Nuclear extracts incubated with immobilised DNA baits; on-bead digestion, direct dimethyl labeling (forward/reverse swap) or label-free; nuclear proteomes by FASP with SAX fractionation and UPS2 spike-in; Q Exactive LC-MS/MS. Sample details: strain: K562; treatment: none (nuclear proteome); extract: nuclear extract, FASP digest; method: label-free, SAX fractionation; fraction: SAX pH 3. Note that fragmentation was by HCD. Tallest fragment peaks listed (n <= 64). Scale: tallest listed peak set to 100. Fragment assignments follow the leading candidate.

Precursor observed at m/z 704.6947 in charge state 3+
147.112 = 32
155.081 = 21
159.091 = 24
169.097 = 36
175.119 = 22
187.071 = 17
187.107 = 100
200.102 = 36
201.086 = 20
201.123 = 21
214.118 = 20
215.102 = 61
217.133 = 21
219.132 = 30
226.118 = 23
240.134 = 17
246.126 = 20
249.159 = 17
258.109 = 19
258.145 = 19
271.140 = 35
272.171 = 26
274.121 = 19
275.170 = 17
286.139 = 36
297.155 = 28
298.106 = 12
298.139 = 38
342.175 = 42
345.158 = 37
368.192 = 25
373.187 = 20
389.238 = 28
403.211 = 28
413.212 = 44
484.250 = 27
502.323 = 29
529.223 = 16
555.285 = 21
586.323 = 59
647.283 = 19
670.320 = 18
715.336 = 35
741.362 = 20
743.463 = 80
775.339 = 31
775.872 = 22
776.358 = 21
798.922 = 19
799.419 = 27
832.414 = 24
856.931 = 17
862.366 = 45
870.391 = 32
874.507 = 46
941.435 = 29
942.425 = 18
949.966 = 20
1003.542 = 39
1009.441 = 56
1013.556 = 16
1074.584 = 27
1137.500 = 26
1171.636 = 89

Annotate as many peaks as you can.
147.112: y1 | 200.102: b3 | 214.118: AAA internal | 240.134: APA internal | 258.109: AEG internal | 258.145: y2-H2O | 271.140: b4 | 298.139: EAP internal | 342.175: b5 | 373.187: MGAL internal | 389.238: y3 | 413.212: b6 | 484.250: b7 | 502.323: y4 | 555.285: b8 | 586.323: y11 2+ | 741.362: b10 | 743.463: y7 | 870.391: b11 | 874.507: y8 | 941.435: b12 | 1003.542: y9 | 1074.584: y10 | 1171.636: y11

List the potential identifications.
{"GAAAAAAAEGEAPAEMGALLLEK": "near certain, 99%"}

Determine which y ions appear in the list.
y1, y3, y4, y7, y8, y9, y10 and y11.

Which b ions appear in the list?
b3, b4, b5, b6, b7, b8, b10, b11 and b12.

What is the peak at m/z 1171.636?
Identity of m/z 1171.636: y11 - the last 11 residues (PAEMGALLLEK), charge 1+.